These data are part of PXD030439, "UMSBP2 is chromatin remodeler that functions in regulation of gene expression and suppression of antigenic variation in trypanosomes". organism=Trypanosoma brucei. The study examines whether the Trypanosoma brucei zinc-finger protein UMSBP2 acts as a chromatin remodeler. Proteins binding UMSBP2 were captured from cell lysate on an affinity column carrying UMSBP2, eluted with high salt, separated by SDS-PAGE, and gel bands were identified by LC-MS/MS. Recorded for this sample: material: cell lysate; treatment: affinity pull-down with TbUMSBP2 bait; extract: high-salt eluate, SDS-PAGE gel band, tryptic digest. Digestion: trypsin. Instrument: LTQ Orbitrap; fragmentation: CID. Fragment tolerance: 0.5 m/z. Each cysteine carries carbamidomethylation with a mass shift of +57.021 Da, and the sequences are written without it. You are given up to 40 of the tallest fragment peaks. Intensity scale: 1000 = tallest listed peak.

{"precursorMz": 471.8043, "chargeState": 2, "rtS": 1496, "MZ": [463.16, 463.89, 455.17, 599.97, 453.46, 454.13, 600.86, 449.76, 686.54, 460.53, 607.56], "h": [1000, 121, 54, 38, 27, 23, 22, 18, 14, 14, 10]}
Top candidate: QKLAELLK - 60%
Neutral mass: 941.594 Da
Labelled peaks: 463.16 (precursor-H2O 2+)